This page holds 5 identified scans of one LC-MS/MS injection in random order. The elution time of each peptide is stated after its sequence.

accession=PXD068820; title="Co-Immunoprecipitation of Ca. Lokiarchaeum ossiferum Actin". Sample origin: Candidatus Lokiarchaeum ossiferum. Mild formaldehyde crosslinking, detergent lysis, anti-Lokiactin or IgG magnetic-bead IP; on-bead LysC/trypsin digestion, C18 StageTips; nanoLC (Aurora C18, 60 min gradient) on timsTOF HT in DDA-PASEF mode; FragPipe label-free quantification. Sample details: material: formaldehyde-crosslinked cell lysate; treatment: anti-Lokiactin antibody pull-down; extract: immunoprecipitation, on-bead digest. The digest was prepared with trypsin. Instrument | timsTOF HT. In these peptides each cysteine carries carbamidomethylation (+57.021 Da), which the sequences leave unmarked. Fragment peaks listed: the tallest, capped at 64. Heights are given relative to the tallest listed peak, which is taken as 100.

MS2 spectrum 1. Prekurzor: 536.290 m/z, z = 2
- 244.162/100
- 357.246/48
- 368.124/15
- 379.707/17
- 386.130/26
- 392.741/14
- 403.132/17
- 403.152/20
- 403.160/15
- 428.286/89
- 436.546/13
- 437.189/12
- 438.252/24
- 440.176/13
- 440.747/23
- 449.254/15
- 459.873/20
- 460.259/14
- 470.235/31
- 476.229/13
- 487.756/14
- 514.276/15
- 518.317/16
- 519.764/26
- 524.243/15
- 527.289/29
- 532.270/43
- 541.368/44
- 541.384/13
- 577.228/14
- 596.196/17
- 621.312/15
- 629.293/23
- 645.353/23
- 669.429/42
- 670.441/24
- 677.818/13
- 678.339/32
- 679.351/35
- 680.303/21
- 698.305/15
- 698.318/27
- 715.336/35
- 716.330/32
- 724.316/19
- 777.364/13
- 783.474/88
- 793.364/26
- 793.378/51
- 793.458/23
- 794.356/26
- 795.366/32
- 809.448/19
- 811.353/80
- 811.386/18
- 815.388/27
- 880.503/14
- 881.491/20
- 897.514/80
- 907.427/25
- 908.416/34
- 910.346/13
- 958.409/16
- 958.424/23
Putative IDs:
#1 SSNNQLALPK (very strong, 99%)
Fragment ions:
244.162  y2
357.246  y3
428.286  y4
541.368  y5
669.429  y6
783.474  y7
897.514  y8
449.254  y8^2+
403.160  b4
715.336  b7
880.503  y8-NH3
440.747  y8-NH3^2+
386.130  b4-NH3
698.305  b7-NH3
811.386  b8-NH3
527.289  precursor-H2O^2+
470.235  int(NNQL)
RT: 29.4 min

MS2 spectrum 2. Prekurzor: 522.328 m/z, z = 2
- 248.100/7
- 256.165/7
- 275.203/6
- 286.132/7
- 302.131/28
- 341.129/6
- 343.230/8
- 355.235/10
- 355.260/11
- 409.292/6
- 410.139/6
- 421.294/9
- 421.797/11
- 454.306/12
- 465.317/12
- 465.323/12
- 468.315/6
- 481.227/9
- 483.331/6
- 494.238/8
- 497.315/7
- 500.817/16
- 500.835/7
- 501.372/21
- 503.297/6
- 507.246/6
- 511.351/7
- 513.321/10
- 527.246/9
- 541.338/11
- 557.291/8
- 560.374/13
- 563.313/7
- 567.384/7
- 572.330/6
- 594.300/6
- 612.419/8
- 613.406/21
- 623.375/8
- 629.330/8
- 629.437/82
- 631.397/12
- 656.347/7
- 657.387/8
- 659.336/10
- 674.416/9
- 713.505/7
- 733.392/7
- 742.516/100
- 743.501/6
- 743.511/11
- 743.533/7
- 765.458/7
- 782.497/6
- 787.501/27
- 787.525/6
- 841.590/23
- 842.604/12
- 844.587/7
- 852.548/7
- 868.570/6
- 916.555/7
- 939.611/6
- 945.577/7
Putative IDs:
#1 DSVIQLLKK (very strong, 99%)
Fragment ions:
275.203  y2
501.372  y4
629.437  y5
742.516  y6
841.590  y7
421.294  y7^2+
302.131  b3
656.347  b6
612.419  y5-NH3
513.321  precursor-H2O^2+
355.235  int(IQL)
468.315  int(IQLL)
RT: 39.6 min

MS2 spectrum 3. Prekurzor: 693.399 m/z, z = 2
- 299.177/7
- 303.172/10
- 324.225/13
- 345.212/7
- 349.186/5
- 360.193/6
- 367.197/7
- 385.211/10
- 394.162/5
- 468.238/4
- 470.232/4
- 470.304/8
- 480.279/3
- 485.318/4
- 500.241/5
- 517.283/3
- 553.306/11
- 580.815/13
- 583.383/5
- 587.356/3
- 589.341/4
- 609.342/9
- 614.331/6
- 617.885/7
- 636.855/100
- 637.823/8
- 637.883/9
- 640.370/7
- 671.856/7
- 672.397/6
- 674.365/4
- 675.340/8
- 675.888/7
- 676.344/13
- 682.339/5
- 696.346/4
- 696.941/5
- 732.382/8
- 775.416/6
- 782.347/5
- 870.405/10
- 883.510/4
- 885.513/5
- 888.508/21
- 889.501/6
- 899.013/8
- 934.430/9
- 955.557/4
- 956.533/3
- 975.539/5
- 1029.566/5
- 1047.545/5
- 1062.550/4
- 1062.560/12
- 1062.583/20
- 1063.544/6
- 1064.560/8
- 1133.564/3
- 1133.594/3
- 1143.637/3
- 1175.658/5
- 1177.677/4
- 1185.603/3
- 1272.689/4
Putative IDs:
#1 IPLSSITSIETPK (very strong, 99%)
Fragment ions:
345.212  y3
674.365  y6
775.416  y7
888.508  y8
975.539  y9
1062.560  y10
1175.658  y11
1272.689  y12
636.855  y12^2+
324.225  b3
480.279  b5-H2O
RT: 46.0 min

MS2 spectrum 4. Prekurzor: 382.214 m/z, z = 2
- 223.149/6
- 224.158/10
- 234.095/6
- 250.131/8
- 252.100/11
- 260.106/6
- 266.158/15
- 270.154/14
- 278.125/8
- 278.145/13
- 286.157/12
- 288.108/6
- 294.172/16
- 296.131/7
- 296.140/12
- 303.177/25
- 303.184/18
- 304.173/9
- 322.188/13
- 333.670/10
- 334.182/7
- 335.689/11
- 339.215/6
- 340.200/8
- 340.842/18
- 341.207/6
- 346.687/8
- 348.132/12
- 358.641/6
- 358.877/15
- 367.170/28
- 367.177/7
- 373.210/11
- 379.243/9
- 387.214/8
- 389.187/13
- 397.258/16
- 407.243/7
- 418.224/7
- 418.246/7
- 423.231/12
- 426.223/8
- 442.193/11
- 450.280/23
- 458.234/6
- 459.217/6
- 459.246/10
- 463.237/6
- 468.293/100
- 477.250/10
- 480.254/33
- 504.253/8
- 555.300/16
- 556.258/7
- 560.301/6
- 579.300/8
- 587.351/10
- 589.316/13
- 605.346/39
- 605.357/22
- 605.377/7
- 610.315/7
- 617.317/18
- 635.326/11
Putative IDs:
#1 GTHALHK (strong, 95%)
Fragment ions:
397.258  y3
468.293  y4
605.357  y5
303.177  y5^2+
296.140  b3
367.170  b4
480.254  b5
617.317  b6
379.243  y3-H2O
450.280  y4-H2O
278.125  b3-H2O
373.210  precursor-H2O^2+
322.188  int(HAL)
459.246  int(HALH)
RT: 8.5 min

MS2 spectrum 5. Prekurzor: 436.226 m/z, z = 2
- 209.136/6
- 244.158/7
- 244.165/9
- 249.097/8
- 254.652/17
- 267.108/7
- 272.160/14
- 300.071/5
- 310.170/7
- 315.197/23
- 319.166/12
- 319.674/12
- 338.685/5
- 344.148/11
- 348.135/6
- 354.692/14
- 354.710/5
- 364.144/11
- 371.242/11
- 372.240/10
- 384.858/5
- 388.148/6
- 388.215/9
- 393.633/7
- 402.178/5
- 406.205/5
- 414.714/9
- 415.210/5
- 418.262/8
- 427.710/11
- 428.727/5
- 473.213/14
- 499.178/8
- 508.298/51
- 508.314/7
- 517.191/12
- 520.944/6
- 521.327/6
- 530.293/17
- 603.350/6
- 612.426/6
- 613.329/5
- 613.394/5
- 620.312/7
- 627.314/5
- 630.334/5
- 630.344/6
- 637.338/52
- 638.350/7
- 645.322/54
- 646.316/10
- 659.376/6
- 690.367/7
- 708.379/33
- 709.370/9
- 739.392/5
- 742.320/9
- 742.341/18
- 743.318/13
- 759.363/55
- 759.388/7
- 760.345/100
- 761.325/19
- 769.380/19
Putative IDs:
#1 YAEHVPR (strong, 90%)
Fragment ions:
371.242  y3
508.298  y4
254.652  y4^2+
637.338  y5
708.379  y6
354.692  y6^2+
364.144  b3
620.312  y5-NH3
310.170  y5-H2O^2+
690.367  y6-H2O
427.710  precursor-NH3^2+
RT: 16.4 min